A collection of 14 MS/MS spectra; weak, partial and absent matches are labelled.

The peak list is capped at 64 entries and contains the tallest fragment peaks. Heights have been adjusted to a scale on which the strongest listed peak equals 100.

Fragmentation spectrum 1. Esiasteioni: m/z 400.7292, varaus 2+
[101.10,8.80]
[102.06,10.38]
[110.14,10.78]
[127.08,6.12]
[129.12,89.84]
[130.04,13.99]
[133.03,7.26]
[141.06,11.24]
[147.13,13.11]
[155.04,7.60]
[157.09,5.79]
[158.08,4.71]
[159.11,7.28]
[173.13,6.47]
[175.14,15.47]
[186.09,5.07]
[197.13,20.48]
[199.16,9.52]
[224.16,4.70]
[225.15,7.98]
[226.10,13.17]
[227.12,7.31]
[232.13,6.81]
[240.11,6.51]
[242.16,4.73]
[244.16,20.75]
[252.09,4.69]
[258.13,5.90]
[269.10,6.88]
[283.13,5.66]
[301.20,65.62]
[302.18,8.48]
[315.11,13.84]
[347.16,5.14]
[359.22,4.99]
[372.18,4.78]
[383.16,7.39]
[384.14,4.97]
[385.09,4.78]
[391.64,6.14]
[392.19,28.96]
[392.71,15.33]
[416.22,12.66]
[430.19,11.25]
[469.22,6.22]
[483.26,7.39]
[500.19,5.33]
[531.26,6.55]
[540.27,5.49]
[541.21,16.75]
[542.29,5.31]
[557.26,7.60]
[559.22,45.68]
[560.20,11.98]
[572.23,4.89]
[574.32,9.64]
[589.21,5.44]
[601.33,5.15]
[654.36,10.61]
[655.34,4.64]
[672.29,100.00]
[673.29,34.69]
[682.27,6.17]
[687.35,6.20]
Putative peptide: KLE[Methyl]DGPK
Confidence: more likely than not, 75%
Runners-up: KLED[Methyl]GPK - less likely, 15%
The peaks do not settle the modification site.
Precursor neutral mass: 799.444 Da
Fragment assignments, assuming the first:
672.29,y(6)
129.12,y(1)-H2O
301.20,y(3)
559.22,y(5)
673.29,y(6) isotope
244.16,y(2)
226.10,y(2)-H2O
147.13,y(1)
416.22,y(4)
560.20,y(5) isotope
654.36,b(6)
101.10,a(1)
225.15,b(2)-NH3
557.26,b(5)
483.26,b(4)-NH3
283.13,y(3)-H2O
540.27,b(5)-NH3
500.19,b(4)
242.16,b(2)
224.16,b(2)-H2O

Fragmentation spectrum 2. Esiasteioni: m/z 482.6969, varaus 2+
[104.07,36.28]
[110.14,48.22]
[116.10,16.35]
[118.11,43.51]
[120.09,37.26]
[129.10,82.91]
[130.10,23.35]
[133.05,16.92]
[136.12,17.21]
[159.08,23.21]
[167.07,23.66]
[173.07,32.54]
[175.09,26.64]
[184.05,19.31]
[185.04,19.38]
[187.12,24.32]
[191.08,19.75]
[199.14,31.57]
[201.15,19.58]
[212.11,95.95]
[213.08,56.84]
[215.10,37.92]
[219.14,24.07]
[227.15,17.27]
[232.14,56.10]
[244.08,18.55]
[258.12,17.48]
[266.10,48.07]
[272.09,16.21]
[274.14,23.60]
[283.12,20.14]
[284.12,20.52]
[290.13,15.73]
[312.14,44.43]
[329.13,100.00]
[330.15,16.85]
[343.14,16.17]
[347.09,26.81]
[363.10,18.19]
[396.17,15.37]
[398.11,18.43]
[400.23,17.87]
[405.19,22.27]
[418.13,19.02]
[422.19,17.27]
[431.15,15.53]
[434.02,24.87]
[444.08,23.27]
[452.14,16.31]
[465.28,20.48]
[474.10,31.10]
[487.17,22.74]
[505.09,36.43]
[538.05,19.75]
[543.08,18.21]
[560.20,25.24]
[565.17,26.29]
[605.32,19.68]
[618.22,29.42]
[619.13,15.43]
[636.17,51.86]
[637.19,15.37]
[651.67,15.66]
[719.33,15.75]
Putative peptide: MSGEC[Carbamidomethyl]APNV
Confidence: almost certain, 99%
Theoretical neutral mass: 963.3790 Da
Precursor mass error: +0.3 ppm
Precursor neutral mass: 963.379 Da
Fragment assignments:
329.13,y(3)
232.14,y(2)
636.17,b(6)
118.11,y(1)
618.22,b(6)-H2O
565.17,b(5)
560.20,y(5)
219.14,b(2)
405.19,b(4)
191.08,a(2)
201.15,b(2)-H2O
400.23,y(4)
258.12,b(3)-H2O
619.13,b(6)-H2O isotope
637.19,b(6) isotope

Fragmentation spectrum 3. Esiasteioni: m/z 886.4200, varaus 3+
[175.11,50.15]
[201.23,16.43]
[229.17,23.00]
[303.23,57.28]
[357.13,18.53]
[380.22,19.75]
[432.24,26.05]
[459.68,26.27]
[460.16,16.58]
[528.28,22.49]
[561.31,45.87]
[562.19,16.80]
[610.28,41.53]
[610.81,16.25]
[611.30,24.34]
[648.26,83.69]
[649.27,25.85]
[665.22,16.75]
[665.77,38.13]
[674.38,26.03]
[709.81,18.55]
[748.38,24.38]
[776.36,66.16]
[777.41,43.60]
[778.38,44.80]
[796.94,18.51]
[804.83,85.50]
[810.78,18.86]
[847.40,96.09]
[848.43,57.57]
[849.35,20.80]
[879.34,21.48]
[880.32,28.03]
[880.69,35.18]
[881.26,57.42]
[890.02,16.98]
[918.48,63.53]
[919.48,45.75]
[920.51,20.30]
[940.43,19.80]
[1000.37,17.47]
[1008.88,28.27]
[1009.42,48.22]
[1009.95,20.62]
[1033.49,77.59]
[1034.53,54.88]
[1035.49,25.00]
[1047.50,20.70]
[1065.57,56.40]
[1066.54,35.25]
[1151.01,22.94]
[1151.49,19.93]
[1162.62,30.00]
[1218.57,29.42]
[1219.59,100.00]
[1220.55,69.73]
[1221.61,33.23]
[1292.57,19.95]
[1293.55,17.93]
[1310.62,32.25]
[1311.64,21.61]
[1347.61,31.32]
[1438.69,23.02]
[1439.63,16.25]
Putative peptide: LDQGNLHTSVSSAQGQDAAQ[Deamidated]SEEKR
Confidence: about even, 45%
Runners-up: LDQGNLHTSVSSAQGQ[Deamidated]DAAQSEEKR - about even, 45%
The peaks do not settle the modification site.
Precursor neutral mass: 2656.238 Da
Fragment assignments, assuming the first:
1219.59,y(11)
648.26,y(5)
1220.55,y(11) isotope
848.43,y(7)
303.23,y(2)
1065.57,b(10) or y(20)^2+
1034.53,y(9)
175.11,y(1)
1009.42,y(19)^2+
561.31,y(4)
919.48,y(8)
778.38,b(7)
777.41,y(6)
610.28,y(11)^2+
880.69,precursor-H2O^3+
1310.62,b(13)
1347.61,y(12)
1162.62,y(10)
432.24,y(3)
674.38,y(12)^2+
649.27,y(5) isotope
1035.49,y(9) isotope
748.38,b(15)^2+
1438.69,b(14)
229.17,b(2)
1151.01,y(22)^2+
528.28,b(5)
1311.64,b(13) isotope
879.34,b(8)
849.35,y(7) isotope
1047.50,b(10)-H2O
920.51,y(8) isotope
940.43,y(18)^2+
810.78,y(23)^3+
709.81,y(13)^2+
357.13,b(3)
796.94,y(15)^2+
890.02,y(17)^2+
562.19,y(4) isotope
460.16,y(8)^2+
201.23,a(2)
1439.63,b(14) isotope

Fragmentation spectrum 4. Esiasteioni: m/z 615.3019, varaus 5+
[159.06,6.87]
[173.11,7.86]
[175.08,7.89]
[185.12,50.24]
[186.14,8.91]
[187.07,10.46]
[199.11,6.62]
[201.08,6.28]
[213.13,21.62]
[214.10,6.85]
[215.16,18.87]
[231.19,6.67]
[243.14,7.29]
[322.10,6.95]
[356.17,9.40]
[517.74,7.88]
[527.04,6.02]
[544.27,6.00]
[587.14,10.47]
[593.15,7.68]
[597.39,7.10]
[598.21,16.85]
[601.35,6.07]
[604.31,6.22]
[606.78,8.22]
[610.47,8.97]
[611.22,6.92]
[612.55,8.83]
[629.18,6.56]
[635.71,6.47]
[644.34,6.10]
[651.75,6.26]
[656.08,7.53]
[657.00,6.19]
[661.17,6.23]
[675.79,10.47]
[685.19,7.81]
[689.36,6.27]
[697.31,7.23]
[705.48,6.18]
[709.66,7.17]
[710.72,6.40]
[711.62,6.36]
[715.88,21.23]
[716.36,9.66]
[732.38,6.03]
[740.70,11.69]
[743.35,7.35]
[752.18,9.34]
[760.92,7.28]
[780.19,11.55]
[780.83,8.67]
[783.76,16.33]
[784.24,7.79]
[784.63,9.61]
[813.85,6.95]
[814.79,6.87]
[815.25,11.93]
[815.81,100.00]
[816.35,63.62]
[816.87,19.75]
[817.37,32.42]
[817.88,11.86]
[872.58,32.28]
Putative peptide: no peptide assigned
Precursor neutral mass: 3071.473 Da

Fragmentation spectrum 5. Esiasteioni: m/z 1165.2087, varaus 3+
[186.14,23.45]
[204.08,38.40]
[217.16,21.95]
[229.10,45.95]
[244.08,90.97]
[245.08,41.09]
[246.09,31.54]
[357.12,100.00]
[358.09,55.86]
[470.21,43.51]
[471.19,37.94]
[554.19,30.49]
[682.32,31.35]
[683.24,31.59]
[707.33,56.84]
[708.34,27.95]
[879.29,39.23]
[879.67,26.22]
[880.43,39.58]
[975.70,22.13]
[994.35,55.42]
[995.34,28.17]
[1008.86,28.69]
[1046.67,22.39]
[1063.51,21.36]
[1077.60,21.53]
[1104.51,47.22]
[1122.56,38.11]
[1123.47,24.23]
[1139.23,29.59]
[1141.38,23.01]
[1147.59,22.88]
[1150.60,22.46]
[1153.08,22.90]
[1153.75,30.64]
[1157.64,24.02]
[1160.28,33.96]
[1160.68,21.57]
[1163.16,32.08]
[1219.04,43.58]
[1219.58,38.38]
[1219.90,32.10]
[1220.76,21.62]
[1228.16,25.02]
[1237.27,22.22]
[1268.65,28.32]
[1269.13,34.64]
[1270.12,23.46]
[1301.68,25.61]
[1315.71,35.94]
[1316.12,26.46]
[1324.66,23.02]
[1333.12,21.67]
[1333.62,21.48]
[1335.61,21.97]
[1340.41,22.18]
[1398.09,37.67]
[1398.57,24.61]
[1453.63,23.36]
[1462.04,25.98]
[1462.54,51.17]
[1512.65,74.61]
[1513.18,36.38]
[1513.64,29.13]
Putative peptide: LQEVTDHPGKEEFC[Carbamidomethyl]SPPYAHYEVPPTFYR
Confidence: about even, 40%
Runners-up: another sequence or form - about even, 60%
Precursor neutral mass: 3492.604 Da
Fragment assignments:
1512.65,y(25)^2+
1462.54,y(24)^2+
470.21,b(4)
879.29,y(7) or b(15)^2+
683.24,y(5)
682.32,b(12)^2+
1008.86,y(25)^3+ or y(8)
186.14,b(3)^2+
1153.08,b(20)-H2O^2+
1335.61,a(12)
1077.60,a(10)

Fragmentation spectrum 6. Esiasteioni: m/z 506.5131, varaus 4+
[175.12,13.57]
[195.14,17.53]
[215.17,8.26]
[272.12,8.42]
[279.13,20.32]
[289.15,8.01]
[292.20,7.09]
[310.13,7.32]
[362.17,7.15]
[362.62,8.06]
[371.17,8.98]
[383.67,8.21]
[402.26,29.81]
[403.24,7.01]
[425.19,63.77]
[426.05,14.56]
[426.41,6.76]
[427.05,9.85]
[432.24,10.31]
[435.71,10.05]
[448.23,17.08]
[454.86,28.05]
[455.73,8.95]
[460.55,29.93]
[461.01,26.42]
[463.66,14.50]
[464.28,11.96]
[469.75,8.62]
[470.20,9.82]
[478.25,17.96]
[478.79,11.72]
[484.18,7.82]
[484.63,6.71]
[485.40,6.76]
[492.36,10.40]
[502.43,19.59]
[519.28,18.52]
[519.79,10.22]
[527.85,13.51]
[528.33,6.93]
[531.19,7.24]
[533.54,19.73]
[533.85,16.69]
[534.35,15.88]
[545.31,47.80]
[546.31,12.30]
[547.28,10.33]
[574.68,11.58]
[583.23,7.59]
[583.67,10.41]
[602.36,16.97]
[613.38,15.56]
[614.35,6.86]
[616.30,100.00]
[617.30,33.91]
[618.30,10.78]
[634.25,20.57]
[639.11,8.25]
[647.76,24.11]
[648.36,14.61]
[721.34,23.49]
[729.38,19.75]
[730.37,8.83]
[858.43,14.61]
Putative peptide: HGDDLRNTKQEIAE[Methyl]INR
Confidence: highly likely, 90%
Theoretical neutral mass: 2022.0243 Da
Precursor mass error: -0.5 ppm
Precursor neutral mass: 2022.023 Da
Fragment assignments:
616.30,y(5)
425.19,b(4)
545.31,y(4)
617.30,y(5) isotope
402.26,y(3)
647.76,b(11)^2+
729.38,y(6)
519.28,b(9)^2+
195.14,b(2)
858.43,y(7)
426.05,b(4) isotope
175.12,y(1)
546.31,y(4) isotope
730.37,y(6) isotope
272.12,y(2)-NH3
289.15,y(2)
583.23,b(10)^2+
310.13,b(3)
292.20,b(3)-H2O
403.24,y(3) isotope
528.33,y(4)-NH3

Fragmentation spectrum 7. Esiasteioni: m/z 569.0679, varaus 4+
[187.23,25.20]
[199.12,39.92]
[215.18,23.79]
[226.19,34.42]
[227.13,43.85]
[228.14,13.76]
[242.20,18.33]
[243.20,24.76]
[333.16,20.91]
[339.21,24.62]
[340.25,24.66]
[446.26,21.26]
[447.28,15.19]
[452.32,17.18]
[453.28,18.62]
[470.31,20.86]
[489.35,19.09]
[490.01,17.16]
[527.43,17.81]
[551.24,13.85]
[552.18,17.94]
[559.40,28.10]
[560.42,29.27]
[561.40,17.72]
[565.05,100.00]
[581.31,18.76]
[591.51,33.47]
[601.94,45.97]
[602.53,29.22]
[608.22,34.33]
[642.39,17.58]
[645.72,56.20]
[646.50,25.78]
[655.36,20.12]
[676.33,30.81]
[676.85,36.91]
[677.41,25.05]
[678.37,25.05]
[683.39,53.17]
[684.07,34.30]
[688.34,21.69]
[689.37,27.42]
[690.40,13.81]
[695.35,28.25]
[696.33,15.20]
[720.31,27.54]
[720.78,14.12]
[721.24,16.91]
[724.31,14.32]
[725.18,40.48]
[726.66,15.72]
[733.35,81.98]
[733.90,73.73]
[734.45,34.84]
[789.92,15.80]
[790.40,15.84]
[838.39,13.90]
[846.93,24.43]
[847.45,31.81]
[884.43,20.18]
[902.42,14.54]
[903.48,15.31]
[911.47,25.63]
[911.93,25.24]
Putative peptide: PQLLQ[Deamidated]NINGIIEAFRRYAR
Confidence: about even, 45%
Runners-up: PQLLQN[Deamidated]INGIIEAFRRYAR - less likely, 20%; PQ[Deamidated]LLQNINGIIEAFRRYAR - less likely, 20%; PQLLQNIN[Deamidated]GIIEAFRRYAR - less likely, 10%
The peaks do not settle the modification site.
Precursor neutral mass: 2272.242 Da
Fragment assignments, assuming the first:
733.35,y(12)^2+
645.72,y(16)^3+
683.39,y(17)^3+
226.19,b(2)
608.22,y(15)^3+
591.51,y(9)^2+
847.45,y(14)^2+
676.33,y(11)^2+
695.35,b(6)
911.47,y(15)^2+
678.37,b(6)-NH3
339.21,b(3)
581.31,b(5)
452.32,b(4)
789.92,y(13)^2+
696.33,b(6) isotope

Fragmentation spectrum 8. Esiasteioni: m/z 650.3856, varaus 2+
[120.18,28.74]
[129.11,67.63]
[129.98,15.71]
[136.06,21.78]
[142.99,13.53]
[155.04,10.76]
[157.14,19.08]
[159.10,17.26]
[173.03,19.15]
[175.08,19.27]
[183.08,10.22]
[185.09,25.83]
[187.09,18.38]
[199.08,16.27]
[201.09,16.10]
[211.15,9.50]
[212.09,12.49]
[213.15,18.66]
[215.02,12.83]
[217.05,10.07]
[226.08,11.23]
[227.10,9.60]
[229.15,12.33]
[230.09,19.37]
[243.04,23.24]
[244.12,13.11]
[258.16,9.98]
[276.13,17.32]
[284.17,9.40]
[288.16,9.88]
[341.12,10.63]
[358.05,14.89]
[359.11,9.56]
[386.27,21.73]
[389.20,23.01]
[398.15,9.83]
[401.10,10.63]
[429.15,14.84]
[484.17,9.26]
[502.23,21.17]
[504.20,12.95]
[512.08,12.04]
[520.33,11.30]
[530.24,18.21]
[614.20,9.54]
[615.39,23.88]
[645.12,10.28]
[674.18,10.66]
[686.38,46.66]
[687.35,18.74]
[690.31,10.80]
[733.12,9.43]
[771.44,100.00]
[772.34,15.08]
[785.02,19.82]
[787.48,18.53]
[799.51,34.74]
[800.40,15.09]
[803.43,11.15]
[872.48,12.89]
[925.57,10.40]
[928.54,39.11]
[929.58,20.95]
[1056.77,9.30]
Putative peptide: AATQELALLISR[Methyl]
Confidence: more likely than not, 65%
Runners-up: another sequence or form - less likely, 35%
Precursor neutral mass: 1298.757 Da
Fragment assignments:
686.38,y(6)
928.54,y(8)
799.51,y(7)
615.39,y(5)
389.20,y(3)
502.23,y(4)
929.58,y(8) isotope
687.35,y(6) isotope
276.13,y(2)
800.40,y(7) isotope
142.99,b(2)
244.12,b(3)
226.08,b(3)-H2O
258.16,y(2)-H2O
614.20,b(6)
484.17,b(5)-NH3

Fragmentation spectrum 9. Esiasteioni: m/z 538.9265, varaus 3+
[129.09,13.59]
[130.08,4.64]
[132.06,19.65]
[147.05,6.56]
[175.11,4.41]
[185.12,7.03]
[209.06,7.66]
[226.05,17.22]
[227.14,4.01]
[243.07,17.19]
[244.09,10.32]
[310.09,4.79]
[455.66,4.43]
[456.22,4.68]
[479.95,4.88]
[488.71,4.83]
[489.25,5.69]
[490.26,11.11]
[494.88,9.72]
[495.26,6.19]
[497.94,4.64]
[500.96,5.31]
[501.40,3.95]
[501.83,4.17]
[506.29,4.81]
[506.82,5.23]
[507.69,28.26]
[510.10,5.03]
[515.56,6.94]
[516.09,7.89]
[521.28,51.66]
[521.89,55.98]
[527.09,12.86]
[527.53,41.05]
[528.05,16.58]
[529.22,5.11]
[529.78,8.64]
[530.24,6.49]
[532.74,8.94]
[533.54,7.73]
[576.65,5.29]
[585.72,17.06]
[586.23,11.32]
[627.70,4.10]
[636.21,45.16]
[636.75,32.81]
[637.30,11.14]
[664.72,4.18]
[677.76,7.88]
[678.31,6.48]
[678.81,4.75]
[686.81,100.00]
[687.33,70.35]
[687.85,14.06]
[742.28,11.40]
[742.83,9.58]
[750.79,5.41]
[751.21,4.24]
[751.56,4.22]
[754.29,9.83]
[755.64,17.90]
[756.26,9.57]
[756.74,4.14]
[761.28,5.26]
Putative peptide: NQTTEMRPERQPQ
Confidence: almost certain, 99%
Theoretical neutral mass: 1613.7580 Da
Precursor mass error: -0.2 ppm
Precursor neutral mass: 1613.758 Da
Fragment assignments:
687.33,y(11)^2+
521.28,y(8)^2+
636.21,y(10)^2+
226.05,b(2)-NH3 or y(2)-H2O
243.07,b(2)
585.72,y(9)^2+
528.05,y(4)
129.09,y(1)-H2O
490.26,b(12)^3+
754.29,y(6)
147.05,y(1)
750.79,y(12)^2+
529.22,y(4) isotope
455.66,y(7)^2+

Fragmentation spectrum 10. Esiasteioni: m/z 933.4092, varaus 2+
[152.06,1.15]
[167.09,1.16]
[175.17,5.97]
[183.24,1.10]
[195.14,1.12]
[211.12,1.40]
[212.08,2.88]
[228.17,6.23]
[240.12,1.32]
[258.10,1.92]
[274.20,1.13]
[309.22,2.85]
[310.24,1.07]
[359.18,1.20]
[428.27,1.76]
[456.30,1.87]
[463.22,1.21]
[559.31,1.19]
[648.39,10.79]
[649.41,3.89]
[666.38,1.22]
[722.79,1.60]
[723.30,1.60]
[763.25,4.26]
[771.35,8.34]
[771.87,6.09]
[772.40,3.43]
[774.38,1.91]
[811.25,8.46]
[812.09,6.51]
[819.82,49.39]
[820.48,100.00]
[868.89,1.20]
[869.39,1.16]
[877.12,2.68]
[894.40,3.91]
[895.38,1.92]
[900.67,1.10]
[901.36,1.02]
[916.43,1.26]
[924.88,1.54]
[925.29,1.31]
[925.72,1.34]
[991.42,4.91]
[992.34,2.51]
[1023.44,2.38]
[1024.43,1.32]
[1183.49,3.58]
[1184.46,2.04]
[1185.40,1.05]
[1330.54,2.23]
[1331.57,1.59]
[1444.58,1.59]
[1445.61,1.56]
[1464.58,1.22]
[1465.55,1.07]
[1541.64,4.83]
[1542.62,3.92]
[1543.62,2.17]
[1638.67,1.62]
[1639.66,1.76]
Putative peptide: LNPPNFC[Carbamidomethyl]EMDGQC[Carbamidomethyl]KR
Confidence: almost certain, 99%
Theoretical neutral mass: 1864.8019 Da
Precursor mass error: +1.1 ppm
Precursor neutral mass: 1864.804 Da
Fragment assignments:
819.82,y(13)^2+
648.39,y(5)
811.25,y(13)-H2O^2+ or y(13)-NH3^2+
771.35,y(12)^2+
228.17,b(2)
175.17,y(1)
1541.64,y(12)
763.25,y(6)
1542.62,y(12) isotope
894.40,y(7)
649.41,y(5) isotope
1183.49,y(9)
877.12,y(14)^2+
1023.44,y(8)
1330.54,y(10)
1184.46,y(9) isotope
895.38,y(7) isotope
1331.57,y(10) isotope
1024.43,y(8) isotope
463.22,y(3)

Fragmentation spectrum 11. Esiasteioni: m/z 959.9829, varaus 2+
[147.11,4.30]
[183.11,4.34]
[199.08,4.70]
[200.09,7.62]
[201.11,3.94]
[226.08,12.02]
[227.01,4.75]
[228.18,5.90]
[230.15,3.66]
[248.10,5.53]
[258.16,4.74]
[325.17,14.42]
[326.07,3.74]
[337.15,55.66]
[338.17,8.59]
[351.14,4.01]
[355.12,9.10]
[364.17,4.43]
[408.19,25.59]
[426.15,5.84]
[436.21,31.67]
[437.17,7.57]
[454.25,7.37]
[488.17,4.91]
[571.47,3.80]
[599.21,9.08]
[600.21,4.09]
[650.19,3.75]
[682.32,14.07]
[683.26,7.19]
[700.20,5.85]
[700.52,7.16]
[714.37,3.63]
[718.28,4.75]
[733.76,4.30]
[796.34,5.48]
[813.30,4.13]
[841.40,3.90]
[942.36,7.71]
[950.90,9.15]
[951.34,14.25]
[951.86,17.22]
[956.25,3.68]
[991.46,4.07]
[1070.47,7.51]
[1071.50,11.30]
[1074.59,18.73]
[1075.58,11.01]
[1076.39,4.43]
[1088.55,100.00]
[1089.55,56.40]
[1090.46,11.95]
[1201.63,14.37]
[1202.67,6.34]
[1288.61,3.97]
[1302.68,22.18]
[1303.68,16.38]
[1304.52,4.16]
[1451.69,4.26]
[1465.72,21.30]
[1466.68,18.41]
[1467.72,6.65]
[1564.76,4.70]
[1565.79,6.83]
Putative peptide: EPQVYTLPPSRE[Methyl]EMTK
Confidence: less likely, 30%
Runners-up: EPQVYTLPPSREE[Methyl]MTK - less likely, 30%; EPQVYTLPPSR[Methyl]EEMTK - less likely, 25%; another sequence or form - less likely, 15%
The peaks do not settle the modification site.
Precursor neutral mass: 1917.951 Da
Fragment assignments, assuming the first:
1088.55,y(9)
1089.55,y(9) isotope
337.15,b(3)-H2O
436.21,b(4)-H2O
1302.68,y(11)
1465.72,y(12)
1466.68,y(12) isotope
951.86,precursor-NH3^2+
1303.68,y(11) isotope
1201.63,y(10)
1071.50,y(9)-NH3
950.90,precursor-H2O^2+
355.12,b(3)
599.21,b(5)-H2O
1070.47,y(9)-H2O
454.25,b(4)
1202.67,y(10) isotope
700.20,b(6)-H2O
426.15,a(4)
248.10,y(2)
718.28,b(6)
199.08,a(2)
1564.76,y(13)
147.11,y(1)
813.30,b(7)-H2O
991.46,y(8)
230.15,y(2)-H2O

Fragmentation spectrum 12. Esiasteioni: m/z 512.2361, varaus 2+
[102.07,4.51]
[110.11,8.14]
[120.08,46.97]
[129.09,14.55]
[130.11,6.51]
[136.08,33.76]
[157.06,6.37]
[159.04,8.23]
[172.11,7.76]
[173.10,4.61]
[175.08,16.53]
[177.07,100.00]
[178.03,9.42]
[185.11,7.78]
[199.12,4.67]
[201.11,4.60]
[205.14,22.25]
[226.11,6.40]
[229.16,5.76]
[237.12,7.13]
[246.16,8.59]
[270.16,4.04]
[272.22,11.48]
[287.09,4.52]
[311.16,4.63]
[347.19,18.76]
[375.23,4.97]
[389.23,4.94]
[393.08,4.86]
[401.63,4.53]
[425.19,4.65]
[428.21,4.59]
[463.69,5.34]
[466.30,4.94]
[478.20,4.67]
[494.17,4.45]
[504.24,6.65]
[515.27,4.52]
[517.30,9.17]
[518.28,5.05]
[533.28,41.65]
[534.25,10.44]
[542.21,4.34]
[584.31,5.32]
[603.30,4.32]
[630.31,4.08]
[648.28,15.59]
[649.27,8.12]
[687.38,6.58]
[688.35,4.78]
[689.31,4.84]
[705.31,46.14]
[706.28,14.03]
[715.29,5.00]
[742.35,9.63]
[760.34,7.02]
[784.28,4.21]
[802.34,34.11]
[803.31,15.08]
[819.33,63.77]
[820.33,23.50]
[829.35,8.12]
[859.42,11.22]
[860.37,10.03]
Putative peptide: GFNGDWTAR
Confidence: almost certain, 99%
Theoretical neutral mass: 1022.4570 Da
Precursor mass error: +0.6 ppm
Precursor neutral mass: 1022.458 Da
Fragment assignments:
177.07,a(2)
819.33,y(7)
120.08,immonium F
705.31,y(6)
533.28,y(4)
802.34,y(7)-NH3
820.33,y(7) isotope
205.14,b(2)
347.19,y(3)
175.08,y(1)
648.28,y(5)
803.31,y(7)-NH3 isotope
706.28,y(6) isotope
534.25,y(4) isotope
246.16,y(2)
159.04,immonium W
649.27,y(5) isotope
760.34,b(7)-H2O
687.38,y(6)-H2O
157.06,y(1)-H2O
229.16,y(2)-NH3
515.27,y(4)-H2O
630.31,y(5)-H2O

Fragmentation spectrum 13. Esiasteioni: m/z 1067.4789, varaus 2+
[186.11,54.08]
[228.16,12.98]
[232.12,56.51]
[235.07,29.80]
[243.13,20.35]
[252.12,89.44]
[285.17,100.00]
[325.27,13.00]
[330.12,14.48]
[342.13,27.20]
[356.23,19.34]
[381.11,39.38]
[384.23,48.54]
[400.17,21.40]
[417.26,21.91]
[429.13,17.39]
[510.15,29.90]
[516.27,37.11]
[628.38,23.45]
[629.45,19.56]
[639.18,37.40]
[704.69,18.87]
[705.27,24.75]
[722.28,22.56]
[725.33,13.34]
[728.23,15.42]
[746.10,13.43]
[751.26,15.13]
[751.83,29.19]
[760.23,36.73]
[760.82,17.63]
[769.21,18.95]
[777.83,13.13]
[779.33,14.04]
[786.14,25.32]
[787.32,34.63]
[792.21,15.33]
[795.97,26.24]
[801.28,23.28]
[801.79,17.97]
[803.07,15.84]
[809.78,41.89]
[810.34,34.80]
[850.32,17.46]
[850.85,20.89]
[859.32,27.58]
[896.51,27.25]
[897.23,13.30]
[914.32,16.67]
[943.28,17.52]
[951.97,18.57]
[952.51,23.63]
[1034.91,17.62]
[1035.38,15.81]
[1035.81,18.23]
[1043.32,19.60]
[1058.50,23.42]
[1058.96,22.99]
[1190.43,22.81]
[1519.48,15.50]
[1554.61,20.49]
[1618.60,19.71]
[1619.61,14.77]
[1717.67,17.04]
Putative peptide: NHEEEM[Oxidation]KEFSNQVVGQVN
Confidence: almost certain, 99%
Theoretical neutral mass: 2132.9433 Da
Precursor mass error: -0.0 ppm
Precursor neutral mass: 2132.943 Da
Fragment assignments:
252.12,b(2)
232.12,y(2)
809.78,b(13)^2+
381.11,b(3)
639.18,b(5)
516.27,y(5)
760.23,b(12)^2+
510.15,b(4)
235.07,b(2)-NH3
859.32,b(14)^2+
342.13,y(3)-H2O
786.14,b(6)
1058.50,precursor-H2O^2+
1190.43,b(9)
417.26,y(4)
400.17,y(4)-NH3
1618.60,b(13)
1043.32,b(8)
769.21,b(6)-NH3
951.97,b(16)^2+
1717.67,b(14)
914.32,b(7)
1519.48,b(12)
1619.61,b(13) isotope
725.33,y(7)-H2O
897.23,b(7)-NH3

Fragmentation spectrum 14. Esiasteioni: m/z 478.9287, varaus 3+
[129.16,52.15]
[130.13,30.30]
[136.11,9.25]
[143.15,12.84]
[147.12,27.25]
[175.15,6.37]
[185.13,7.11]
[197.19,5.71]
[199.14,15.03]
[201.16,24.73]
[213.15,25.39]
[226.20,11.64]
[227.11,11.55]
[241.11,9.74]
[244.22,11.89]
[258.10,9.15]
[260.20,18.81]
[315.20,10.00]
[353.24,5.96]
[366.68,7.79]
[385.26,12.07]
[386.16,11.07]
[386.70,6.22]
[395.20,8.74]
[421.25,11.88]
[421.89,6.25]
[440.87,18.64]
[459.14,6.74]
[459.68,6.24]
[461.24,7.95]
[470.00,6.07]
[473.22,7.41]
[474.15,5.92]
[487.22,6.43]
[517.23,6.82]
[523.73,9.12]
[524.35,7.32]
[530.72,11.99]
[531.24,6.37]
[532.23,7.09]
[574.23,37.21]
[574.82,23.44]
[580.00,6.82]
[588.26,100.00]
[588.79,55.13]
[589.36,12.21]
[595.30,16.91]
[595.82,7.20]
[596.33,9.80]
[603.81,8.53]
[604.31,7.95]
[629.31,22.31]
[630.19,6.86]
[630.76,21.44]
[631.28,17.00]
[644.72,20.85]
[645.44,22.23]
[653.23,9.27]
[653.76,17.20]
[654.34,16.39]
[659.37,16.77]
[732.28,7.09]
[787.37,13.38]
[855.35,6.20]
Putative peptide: K[Methyl]TEKEESTEVLK
Confidence: more likely than not, 65%
Runners-up: KTEKE[Methyl]ESTEVLK - less likely, 10%; another sequence or form - less likely, 25%
The peaks do not settle the modification site.
Precursor neutral mass: 1433.764 Da
Fragment assignments, assuming the first:
588.26,b(10)^2+
129.16,y(1)-H2O
147.12,y(1)
644.72,b(11)^2+
260.20,y(2)
244.22,b(2)
226.20,b(2)-H2O

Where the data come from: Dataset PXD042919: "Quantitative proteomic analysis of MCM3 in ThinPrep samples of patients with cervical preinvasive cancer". In terms of species, the sample is from Homo sapiens. Pilot clinical proteomics study testing whether proteins measured in residual ThinPrep cervical cytology samples (notably MCM3 and EVPL) can discriminate women with no lesion (NILM), ASC-US and low-grade lesion or worse (≥LSIL). These runs are the label-free DDA shotgun analyses of individual patient ThinPrep samples, measured in monthly batches on two Orbitrap instruments; targeted PRM was used for quantification. Digestion: trypsin. The fragment scans are low resolution (about ±0.5 m/z).